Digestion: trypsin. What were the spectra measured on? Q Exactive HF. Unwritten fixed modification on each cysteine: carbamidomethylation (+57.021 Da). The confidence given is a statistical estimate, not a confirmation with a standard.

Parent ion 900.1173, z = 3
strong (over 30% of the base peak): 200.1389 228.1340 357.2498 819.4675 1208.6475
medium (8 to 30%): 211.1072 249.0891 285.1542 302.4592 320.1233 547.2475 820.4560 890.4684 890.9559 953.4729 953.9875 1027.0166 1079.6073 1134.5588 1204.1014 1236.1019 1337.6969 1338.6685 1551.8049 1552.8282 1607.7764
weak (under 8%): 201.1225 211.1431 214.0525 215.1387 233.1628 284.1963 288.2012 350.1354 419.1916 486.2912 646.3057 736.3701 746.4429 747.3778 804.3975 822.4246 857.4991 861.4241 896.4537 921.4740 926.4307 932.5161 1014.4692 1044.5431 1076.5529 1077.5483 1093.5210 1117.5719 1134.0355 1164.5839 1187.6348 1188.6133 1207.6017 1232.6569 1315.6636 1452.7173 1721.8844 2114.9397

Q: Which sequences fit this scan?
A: NLGFDVFNALDLM[+15.9949]DNKEFLEPLK (very high)

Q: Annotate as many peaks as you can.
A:
m/z 200.1389: a2+
m/z 228.1340: b2+
m/z 357.2498: y3+
m/z 1027.0166: y17++
m/z 1236.1019: y21++
m/z 953.4729: y16++
m/z 285.1542: b3+
m/z 1607.7764: y13+
m/z 320.1233: int. GFD
m/z 1204.1014: y21-CH4SO++
m/z 547.2475: b5+
m/z 211.1072: b2-NH3+
m/z 1207.6017: y20++
m/z 896.4537: y15++
m/z 1232.6569: y10+
m/z 486.2912: y4+
m/z 1076.5529: y18++
m/z 419.1916: int. GFDV
m/z 804.3975: y13++
m/z 746.4429: y6+
m/z 211.1431: int. PL

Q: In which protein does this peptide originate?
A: Glycylpeptide N-tetradecanoyltransferase (A0A7M7QFJ6), residues 441 to 463.